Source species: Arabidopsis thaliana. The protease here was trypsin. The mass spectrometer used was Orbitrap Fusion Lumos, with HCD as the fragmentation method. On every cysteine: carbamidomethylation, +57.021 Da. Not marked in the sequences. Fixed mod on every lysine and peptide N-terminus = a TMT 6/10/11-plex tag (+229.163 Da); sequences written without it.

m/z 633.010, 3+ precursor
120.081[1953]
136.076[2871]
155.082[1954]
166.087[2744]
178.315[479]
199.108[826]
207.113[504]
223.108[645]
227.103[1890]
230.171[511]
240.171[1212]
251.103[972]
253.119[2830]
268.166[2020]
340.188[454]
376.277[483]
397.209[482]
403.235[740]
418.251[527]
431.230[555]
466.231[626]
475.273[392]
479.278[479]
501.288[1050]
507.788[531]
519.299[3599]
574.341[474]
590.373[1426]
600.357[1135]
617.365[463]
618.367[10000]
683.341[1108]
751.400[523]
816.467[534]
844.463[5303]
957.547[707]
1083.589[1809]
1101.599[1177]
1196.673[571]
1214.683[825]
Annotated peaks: 618.367 (b4), 844.463 (b6), 519.299 (b3), 136.076 (imm Y), 253.119 (y2), 166.087 (y1), 268.166 (internal LPG), 155.082 (internal PG), 120.081 (imm F), 227.103 (internal PE), 1083.589 (b9-18), 590.373 (a4), 1101.599 (b9), 600.357 (b4-18), 683.341 (y6), 501.288 (b3-18), 251.103 (internal YS), 199.108 (internal PE-28), 1214.683 (b10), 957.547 (b7), 223.108 (internal YS-28), 1196.673 (b10-18), 431.230 (internal PGIY), 816.467 (a6), 418.251 (b2), 230.171 (tag ion), 397.209 (internal PEIG), 340.188 (internal PEI)
Best hit: STTVPEIGSLPGIYSF
P(correct): 99%
Elemental formula: C85[13C]4H138N17[15N]O27 | Monoisotopic mass: 1896.0083 Da | Intensity explained: 88% | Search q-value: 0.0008 | Peptide ends: one end was not made by the enzyme